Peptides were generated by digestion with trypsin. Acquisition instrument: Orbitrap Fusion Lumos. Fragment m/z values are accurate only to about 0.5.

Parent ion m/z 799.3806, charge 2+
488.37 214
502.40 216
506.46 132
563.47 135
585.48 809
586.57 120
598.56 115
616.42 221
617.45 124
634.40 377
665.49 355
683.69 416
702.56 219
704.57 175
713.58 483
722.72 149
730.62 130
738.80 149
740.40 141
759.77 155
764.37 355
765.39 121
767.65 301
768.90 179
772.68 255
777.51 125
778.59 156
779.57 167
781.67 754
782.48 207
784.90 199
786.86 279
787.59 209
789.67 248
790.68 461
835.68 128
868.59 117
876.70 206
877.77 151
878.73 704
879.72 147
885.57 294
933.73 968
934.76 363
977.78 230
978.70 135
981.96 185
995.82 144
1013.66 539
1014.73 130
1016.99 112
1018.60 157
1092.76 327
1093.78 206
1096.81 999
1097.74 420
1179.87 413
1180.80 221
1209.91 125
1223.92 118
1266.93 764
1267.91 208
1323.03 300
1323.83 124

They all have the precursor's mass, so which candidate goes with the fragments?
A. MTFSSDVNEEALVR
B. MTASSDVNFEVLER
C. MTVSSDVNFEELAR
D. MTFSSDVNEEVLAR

C
The b and y ions that match come to 1 for A, 1 for B, 10 for C and 1 for D.

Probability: 99%
Peak assignments:
764.37	y6
878.73	y7
977.78	y8
1092.76	y9
1179.87	y10
1266.93	y11
683.69	y12++
506.46	b5
702.56	b7-H2O
488.37	b5-H2O or y4
790.68	prec-H2O++
765.39	y6 M+1
879.72	y7 M+1
978.70	y8 M+1
1093.78	y9 M+1
1180.80	y10 M+1
1267.91	y11 M+1